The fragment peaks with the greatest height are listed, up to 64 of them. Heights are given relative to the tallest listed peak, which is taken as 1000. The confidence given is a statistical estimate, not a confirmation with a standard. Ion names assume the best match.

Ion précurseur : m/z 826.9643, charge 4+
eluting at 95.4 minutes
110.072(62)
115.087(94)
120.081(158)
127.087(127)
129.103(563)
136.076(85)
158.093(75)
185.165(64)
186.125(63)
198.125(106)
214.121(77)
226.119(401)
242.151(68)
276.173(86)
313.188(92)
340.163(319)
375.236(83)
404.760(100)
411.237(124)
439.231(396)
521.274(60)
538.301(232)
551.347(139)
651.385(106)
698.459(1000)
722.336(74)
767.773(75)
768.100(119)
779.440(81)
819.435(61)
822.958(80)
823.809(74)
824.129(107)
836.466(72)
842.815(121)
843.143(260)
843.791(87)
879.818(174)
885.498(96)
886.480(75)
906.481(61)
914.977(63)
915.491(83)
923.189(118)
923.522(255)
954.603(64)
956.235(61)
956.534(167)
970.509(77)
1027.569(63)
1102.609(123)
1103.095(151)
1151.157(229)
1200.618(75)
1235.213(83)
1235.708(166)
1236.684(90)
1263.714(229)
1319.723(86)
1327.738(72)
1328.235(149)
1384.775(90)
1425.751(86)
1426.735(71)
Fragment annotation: 375.236 y3, 698.459 y6, 954.603 y8, 551.347 y9++, 1102.609 y19++, 1151.157 y20++, 767.773 y20+++, 1235.213 y22++, 823.809 y22+++, 1263.714 y23++, 842.815 y23+++, 1327.738 y24++, 885.498 y24+++, 923.189 y25+++, 226.119 b2, 340.163 b3, 439.231 b4, 538.301 b5, 651.385 b6, 779.440 b7, 836.466 b8, 158.093 y1-NH3, 404.760 y7-H2O++, 521.274 b5-NH3, 819.435 b8-NH3, 915.491 b9-H2O, 198.125 a2, 411.237 a4, 186.125 internal NV-CO, 214.121 internal NV, 242.151 internal LQ, 276.173 internal FK, 313.188 internal NVV, 120.081 imm(F), 768.100 y20+++ 13C, 843.143 y23+++ 13C, 923.522 y25+++ 13C, 1235.708 y22++ 13C, 1328.235 y24++ 13C
Possible peptides:
1. PQNVVLQGPAPWGFRLTGGIDFKQPLIISR, probable, 90%
Elemental formula: C154H242N42O39
Calculated monoisotopic mass: 3303.8244 Da
Precursor error: +1.1 ppm
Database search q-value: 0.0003
Measured neutral mass: 3303.828 Da
Order not shown by the fragments: P1-Q2, P9-A10, W12-D21, K23-Q24, P25-I27, I28-R30

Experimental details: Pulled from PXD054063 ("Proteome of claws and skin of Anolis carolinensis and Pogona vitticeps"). Organisms in this study: Anolis carolinensis and Pogona vitticeps. Sample details: material: back skin. The protease here was trypsin. Data were collected with HCD fragmentation on Orbitrap Exploris 480.